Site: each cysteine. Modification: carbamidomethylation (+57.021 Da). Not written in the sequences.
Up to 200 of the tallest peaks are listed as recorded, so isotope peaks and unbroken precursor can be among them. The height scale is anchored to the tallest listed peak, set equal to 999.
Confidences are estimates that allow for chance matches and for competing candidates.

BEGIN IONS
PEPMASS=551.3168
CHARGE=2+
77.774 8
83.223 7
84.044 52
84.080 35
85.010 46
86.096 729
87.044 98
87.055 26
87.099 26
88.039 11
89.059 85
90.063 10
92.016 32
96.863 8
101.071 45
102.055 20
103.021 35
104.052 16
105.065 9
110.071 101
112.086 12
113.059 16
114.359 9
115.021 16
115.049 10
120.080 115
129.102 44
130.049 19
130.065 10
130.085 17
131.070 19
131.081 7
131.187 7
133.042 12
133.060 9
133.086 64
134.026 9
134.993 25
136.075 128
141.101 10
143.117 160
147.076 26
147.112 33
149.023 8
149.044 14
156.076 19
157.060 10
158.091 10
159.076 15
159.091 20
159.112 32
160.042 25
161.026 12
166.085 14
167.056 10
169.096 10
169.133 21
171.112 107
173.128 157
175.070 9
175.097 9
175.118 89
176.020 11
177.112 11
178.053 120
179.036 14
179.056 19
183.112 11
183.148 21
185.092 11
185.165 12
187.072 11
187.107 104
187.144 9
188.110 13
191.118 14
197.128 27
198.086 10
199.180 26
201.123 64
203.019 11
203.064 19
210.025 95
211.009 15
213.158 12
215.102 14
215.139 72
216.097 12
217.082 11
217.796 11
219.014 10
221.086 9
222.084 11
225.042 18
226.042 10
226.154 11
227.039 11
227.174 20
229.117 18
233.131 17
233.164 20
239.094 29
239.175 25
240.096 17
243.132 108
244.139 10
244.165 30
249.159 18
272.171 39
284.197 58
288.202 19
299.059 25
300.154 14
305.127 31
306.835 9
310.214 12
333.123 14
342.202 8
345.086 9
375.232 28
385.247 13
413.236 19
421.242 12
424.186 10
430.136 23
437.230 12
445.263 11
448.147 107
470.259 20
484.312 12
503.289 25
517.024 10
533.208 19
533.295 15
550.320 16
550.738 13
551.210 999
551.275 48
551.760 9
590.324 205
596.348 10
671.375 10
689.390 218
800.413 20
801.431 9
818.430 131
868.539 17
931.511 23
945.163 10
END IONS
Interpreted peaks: 84.044 = immonium E-H2O, 86.096 = immonium L/I, 87.099 = immonium L/I M+1, 101.071 = immonium Q, 102.055 = immonium E, 112.086 = immonium R-NH3, 143.117 = a2, 158.091 = y1-NH3, 171.112 = b2, 175.118 = y1, 284.197 = b3, 288.202 = y2, 342.202 = int. LEV, 375.232 = y3, 413.236 = b4, 503.289 = y4, 590.324 = y5, 671.375 = y6-H2O, 689.390 = y6, 800.413 = y7-H2O, 818.430 = y7, 931.511 = y8
Hits:
1. GLLEVSQSLR - near certain, 99%
Modified residues: none
Elemental formula: C47H84N14O16
Monoisotopic mass: 1100.6190 Da
Intensity explained: 32%
Bond coverage: 8 of 9
Organism: Mus musculus
Precursor neutral mass: 1100.619 Da

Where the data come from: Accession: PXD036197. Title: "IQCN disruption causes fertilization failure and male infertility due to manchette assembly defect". Sampled organism(s): Mus musculus. Enzymatic digestion was performed using trypsin. Mass spectrometer used: Q Exactive HF. These are deconvoluted peaks, so an ion of higher charge, the precursor included, can appear at its 1+ m/z.